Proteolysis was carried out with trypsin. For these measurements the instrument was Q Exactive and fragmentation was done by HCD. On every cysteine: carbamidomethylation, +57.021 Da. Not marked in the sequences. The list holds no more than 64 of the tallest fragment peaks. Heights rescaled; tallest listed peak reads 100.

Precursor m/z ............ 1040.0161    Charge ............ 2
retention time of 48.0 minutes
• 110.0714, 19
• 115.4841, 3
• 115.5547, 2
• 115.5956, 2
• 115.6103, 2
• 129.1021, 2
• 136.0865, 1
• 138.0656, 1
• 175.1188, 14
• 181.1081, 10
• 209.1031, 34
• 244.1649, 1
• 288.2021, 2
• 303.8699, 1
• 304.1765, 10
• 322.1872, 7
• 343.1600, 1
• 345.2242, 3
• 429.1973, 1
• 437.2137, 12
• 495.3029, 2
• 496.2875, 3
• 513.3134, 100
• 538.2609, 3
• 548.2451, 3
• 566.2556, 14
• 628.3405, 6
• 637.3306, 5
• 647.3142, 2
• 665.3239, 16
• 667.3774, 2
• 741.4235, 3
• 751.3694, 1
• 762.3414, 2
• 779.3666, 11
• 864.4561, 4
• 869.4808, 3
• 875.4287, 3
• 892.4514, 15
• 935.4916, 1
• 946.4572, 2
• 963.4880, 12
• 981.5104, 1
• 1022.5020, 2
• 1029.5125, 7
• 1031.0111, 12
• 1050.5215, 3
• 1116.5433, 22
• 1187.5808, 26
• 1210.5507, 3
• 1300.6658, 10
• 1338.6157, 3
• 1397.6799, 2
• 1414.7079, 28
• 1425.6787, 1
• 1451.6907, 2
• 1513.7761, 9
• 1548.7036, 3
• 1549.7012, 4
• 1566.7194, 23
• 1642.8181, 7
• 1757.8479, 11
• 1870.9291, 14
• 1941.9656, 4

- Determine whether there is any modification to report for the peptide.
  No, none to report.

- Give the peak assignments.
  * 175.1188 = y1 +R
* 288.2021 = y2 +L
* 345.2242 = y3 +G
* 513.3134 = y5 +PA
* 628.3405 = y6 +D
* 741.4235 = y7 +L
* 869.4808 = y8 +Q
* 1029.5125 = y9 +C
* 1116.5433 = y10 +S
* 1187.5808 = y11 +A
* 1300.6658 = y12 +L
* 1414.7079 = y13 +N
* 1513.7761 = y14 +V
* 1642.8181 = y15 +E
* 1757.8479 = y16 +D
* 1870.9291 = y17 +L
* 1941.9656 = y18 +A
* 209.1031 = b2 +HA
* 322.1872 = b3 +L
* 437.2137 = b4 +D
* 566.2556 = b5 +E
* 665.3239 = b6 +V
* 779.3666 = b7 +N
* 892.4514 = b8 +L
* 963.4880 = b9 +A
* 1050.5215 = b10 +S
* 1210.5507 = b11 +C
* 1338.6157 = b12 +Q
* 1451.6907 = b13 +L
* 1566.7194 = b14 +D
* 496.2875 = y5-NH3
* 1397.6799 = y13-NH3
* 304.1765 = b3-H2O
* 548.2451 = b5-H2O
* 647.3142 = b6-H2O
* 762.3414 = b7-NH3
* 875.4287 = b8-NH3
* 946.4572 = b9-NH3
* 1548.7036 = b14-H2O
* 1549.7012 = b14-NH3
* 181.1081 = a2
* 538.2609 = a5
* 637.3306 = a6
* 751.3694 = a7
* 864.4561 = a8
* 935.4916 = a9
* 1031.0111 = prec-H2O 2+
* 343.1600 = int(EVN)
* 429.1973 = int(ALDE)
* 110.0714 = imm H

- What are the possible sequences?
  HALDEVNLASCQLDPAGLR
Posterior probability: 99%
Alternative assignments: none found

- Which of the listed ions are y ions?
  y1, y2, y3, y5, y6, y7, y8, y9, y10, y11, y12, y13, y14, y15, y16, y17 and y18.

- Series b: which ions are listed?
  b2, b3, b4, b5, b6, b7, b8, b9, b10, b11, b12, b13 and b14.